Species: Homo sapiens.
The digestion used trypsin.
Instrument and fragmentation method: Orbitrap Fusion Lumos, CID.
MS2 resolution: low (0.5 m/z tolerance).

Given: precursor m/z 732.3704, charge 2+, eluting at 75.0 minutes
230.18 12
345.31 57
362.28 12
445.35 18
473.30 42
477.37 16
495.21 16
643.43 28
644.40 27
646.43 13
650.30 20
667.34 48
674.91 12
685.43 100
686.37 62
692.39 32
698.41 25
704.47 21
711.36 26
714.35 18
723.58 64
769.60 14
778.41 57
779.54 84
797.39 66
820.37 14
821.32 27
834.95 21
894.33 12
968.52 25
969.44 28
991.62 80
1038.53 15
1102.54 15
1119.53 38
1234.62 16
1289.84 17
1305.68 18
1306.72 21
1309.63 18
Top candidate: (tmt)-DQPQVPC(mmts)VFR - 99%
Modifications: a TMT 6/10/11-plex tag on the N-terminus and methylthio (MMTS) blocking on C7; Molecular formula: C61[13C]4H103N16[15N]O17S2; Theoretical neutral mass: 1462.7264 Da; Share of listed intensity explained: 45%; Bonds covered: 5 of 9; Species: Homo sapiens; Measured neutral mass: 1462.726 Da; Order taken from the database: P6-R10
Interpreted peaks:
230.18 12 unknown
345.31 57 b1
362.28 12 unknown
445.35 18 a2
473.30 42 b2
477.37 16 unknown
495.21 16 unknown
643.43 28 unknown
644.40 27 unknown
646.43 13 unknown
650.30 20 y5-17
667.34 48 y5
674.91 12 unknown
685.43 100 unknown
686.37 62 unknown
692.39 32 unknown
698.41 25 b4
704.47 21 unknown
711.36 26 unknown
714.35 18 unknown
723.58 64 parent-18^2+
769.60 14 unknown
778.41 57 unknown
779.54 84 b5-18
797.39 66 b5
820.37 14 unknown
821.32 27 unknown
834.95 21 unknown
894.33 12 y7
968.52 25 unknown
969.44 28 unknown
991.62 80 y8
1038.53 15 unknown
1102.54 15 y9-17
1119.53 38 y9
1234.62 16 unknown
1289.84 17 unknown
1305.68 18 unknown
1306.72 21 unknown
1309.63 18 unknown